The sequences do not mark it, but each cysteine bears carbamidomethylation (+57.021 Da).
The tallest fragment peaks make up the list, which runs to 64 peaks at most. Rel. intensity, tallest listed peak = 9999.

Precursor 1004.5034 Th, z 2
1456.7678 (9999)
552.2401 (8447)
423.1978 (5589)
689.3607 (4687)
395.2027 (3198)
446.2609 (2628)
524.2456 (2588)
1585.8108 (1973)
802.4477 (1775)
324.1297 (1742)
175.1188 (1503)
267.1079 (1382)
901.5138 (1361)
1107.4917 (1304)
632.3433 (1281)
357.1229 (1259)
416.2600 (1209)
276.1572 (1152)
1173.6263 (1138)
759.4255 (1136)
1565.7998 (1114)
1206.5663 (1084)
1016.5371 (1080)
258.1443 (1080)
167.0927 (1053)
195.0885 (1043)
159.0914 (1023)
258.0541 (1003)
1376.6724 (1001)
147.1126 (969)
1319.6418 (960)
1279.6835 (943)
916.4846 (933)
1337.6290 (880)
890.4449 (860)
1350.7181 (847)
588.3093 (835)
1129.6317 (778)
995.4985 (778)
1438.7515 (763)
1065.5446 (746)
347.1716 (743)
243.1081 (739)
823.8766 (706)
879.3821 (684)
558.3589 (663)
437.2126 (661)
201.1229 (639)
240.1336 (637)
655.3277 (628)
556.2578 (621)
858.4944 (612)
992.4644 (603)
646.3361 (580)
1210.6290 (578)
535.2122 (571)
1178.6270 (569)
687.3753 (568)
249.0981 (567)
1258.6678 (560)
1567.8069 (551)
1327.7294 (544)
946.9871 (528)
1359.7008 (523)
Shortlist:
1) DLGHEPTELDVIGWGIEK	confident
Chemical formula: C90H138N22O30; Theoretical neutral mass: 2006.9949 Da; Precursor error: -1.3 ppm; Bonds covered: 15 of 17; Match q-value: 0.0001; Neutral mass: 2006.992 Da; Order not shown by the fragments: G3-H4, G15-I16
Peak annotations:
y1: 147.1126
imm W: 159.0914
int. GH-CO: 167.0927
int. GH: 195.0885
a2: 201.1229
int. HE-H2O: 249.0981
a3: 258.1443
int. HE: 267.1079
y2: 276.1572
int. GHE: 324.1297
a4: 395.2027
b4: 423.1978
int. LGHE: 437.2126
y4: 446.2609
a5: 524.2456
b5: 552.2401
int. PTELD: 556.2578
y5: 632.3433
int. PTELDV: 655.3277
y6: 689.3607
y7: 802.4477
b8: 879.3821
y16++: 890.4449
y8: 901.5138
y17++: 946.9871
b9: 992.4644
p-H2O++: 995.4985
y9: 1016.5371
b10: 1107.4917
y10: 1129.6317
b11: 1206.5663
y11: 1258.6678
b12: 1319.6418
y12: 1359.7008
b13: 1376.6724
y13-H2O: 1438.7515
y13: 1456.7678
y14-H2O: 1567.8069
y14: 1585.8108

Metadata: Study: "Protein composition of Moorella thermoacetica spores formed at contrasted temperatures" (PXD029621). The sample comes from Moorella thermoacetica ATCC 39073. Recorded for this sample: strain: ATCC 39073; material: spores; treatment: sporulation at 55 °C; medium: meat liver agar; extract: total spore protein extract. Digested with trypsin. Precursors were fragmented using HCD; instrument: Exactive Plus.